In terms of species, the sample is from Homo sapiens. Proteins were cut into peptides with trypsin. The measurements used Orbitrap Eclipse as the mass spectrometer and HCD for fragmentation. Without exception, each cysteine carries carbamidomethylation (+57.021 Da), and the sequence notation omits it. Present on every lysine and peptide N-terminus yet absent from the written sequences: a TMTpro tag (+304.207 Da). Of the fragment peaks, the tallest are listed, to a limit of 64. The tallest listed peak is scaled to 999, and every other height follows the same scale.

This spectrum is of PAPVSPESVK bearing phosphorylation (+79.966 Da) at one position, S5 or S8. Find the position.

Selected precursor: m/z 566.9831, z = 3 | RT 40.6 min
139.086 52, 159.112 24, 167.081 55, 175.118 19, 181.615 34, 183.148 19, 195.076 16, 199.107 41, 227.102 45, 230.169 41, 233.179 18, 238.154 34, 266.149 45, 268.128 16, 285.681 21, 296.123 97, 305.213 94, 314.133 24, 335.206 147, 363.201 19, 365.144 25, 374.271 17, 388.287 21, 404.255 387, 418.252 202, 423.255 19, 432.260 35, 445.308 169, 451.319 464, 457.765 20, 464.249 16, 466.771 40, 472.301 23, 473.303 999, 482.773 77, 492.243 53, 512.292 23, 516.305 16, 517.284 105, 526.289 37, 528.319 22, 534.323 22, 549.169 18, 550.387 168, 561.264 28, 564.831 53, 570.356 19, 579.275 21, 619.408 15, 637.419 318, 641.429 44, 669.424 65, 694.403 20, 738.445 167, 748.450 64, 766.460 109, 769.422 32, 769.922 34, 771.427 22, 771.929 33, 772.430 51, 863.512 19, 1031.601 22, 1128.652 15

The modification lies on S5, hence PAPVS(+79.97)PESVK. Ion evidence (y5++ at 432.260, y3 at 637.419 and y4 at 766.460) fits S5, not S8.

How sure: 99%
Ions assigned: 473.303: b2 | 451.319: y1 | 637.419: y3 | 445.308: a2 | 550.387: y2 | 738.445: b5-H3PO4 | 766.460: y4 | 296.123: int(PES-H2O) | 305.213: tag ion | 669.424: b4 | 748.450: y4-H2O | 564.831: y8-H3PO4++ | 227.102: int(PE) | 641.429: a4 | 199.107: int(PE-CO) | 466.771: y6-H3PO4++ | 432.260: y5++ | 314.133: int(PES) | 1031.601: y7-H3PO4 | 534.323: p-H3PO4+++ | 423.255: y5-H2O++ | 570.356: b3 | 863.512: y5 | 374.271: a1 | 516.305: y7-H3PO4++ | 619.408: y3-H2O | 1128.652: y8-H3PO4